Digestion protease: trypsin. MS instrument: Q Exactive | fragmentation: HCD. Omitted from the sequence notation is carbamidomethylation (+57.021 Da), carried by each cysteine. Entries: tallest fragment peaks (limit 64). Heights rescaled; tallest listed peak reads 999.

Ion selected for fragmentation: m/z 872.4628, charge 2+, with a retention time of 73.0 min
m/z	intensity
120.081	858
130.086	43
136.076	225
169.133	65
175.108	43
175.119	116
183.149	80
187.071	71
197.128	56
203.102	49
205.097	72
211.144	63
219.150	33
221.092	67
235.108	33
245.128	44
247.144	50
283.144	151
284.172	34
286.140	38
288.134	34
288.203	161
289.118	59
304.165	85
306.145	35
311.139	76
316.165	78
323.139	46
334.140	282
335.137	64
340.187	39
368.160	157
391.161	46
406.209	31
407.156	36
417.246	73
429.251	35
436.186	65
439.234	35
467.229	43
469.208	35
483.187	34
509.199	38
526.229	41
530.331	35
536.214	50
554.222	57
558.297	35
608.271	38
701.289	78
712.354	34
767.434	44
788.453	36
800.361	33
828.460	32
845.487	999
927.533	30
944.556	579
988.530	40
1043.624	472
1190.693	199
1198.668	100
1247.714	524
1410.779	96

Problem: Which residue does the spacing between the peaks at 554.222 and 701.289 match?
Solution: A difference of 147.067 is observed; it matches phenylalanine (F), residue mass 147.068.

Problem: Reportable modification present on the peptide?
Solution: Nope.

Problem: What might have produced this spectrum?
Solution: ADFYGFVVPFAIELR, 99%

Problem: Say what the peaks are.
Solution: 175.12 y1; 288.20 y2; 417.25 y3; 530.33 y4; 845.49 y7; 944.56 y8; 1043.62 y9; 1190.69 y10; 1247.71 y11; 1410.78 y12; 187.07 b2; 334.14 b3; 554.22 b5; 701.29 b6; 800.36 b7; 828.46 y7-NH3; 927.53 y8-NH3; 536.21 b5-H2O; 306.15 a3; 526.23 a5; 169.13 internal VP-CO; 197.13 internal VP; 205.10 internal GF; 219.15 internal FV-CO; 221.09 internal YG; 245.13 internal PF; 247.14 internal FV; 283.14 internal FY-CO; 304.17 internal GFV; 311.14 internal FY; 316.17 internal PFA; 368.16 internal FYG; 429.25 internal PFAI; 467.23 internal YGFV; 483.19 internal DFYG; 120.08 Imm-F; 136.08 Imm-Y

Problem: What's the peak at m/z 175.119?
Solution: m/z 175.119: y1, the last residue (R), charge 1+.

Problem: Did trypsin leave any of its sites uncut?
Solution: Missed sites: 0.